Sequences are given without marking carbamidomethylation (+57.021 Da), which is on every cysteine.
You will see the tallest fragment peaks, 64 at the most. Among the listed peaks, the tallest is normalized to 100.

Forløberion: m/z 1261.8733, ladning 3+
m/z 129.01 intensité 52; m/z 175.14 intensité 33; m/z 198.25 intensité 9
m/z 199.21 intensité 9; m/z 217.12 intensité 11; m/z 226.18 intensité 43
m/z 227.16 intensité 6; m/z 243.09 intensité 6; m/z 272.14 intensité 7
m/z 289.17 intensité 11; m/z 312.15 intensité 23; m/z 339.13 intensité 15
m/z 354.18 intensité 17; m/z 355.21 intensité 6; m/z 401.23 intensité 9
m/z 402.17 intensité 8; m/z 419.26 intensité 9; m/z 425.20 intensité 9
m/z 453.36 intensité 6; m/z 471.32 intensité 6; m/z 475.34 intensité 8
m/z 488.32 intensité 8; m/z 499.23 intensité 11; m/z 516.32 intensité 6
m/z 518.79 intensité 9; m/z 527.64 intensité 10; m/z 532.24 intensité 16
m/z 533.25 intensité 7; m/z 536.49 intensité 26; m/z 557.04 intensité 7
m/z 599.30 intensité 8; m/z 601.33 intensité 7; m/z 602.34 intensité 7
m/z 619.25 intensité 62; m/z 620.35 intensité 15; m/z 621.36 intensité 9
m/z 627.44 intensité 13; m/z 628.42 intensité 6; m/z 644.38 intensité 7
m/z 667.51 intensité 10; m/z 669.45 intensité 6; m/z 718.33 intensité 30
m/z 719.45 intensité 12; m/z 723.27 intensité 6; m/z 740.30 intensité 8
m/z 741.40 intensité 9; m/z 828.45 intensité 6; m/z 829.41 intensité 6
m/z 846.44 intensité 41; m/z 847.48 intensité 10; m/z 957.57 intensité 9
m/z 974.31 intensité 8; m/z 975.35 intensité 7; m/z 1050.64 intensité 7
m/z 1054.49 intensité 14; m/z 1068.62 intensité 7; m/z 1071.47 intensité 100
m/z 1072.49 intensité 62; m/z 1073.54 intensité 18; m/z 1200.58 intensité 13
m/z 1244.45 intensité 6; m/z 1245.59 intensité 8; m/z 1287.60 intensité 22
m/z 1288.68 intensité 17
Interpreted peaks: 175.14 (y1), 312.15 (y2), 475.34 (y3), 532.24 (y4), 533.25 (y4 M+1), 536.49 (y9^2), 602.34 (y5-NH3), 619.25 (y5), 620.35 (y5 M+1), 644.38 (y11^2), 718.33 (y6), 719.45 (y6 M+1), 828.45 (y7-H2O), 846.44 (y7), 847.48 (y7 M+1), 974.31 (y8), 1050.64 (b9-H2O), 1054.49 (y9-NH3), 1068.62 (b9), 1071.47 (y9), 1072.49 (y9 M+1), 1200.58 (y10), 1287.60 (y11), 1288.68 (y11 M+1)
Proposed peptides:
1. EAKPQICQLSESSDSSDSESDSESEPQQVSGYHR | 0.90
Modified residues: only the fixed ones
Calculated monoisotopic mass: 3782.6086 Da
Precursor error: -2.8 ppm
Explained intensity: 56%
Protein match: U3 small nucleolar RNA-associated protein 25 homolog (UTP25, Q68CQ4)
Position in protein: 41-74
Organism: Homo sapiens
Precursor neutral mass: 3782.598 Da

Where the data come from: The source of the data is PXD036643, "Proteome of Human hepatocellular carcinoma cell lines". The sample was obtained from Homo sapiens. Recorded for this sample: run type: fraction series; strain: HCCLM3; material: cultured cells; health: hepatocellular carcinoma; medium: DMEM with 10% fetal bovine serum; extract: whole-cell lysate tryptic peptides, high-pH reversed-phase fractionated; fraction: 1. The proteins were cleaved with trypsin. The fragmentation method was HCD, and the measurements were made on Q Exactive HF. MS2 resolution: low (0.5 m/z tolerance).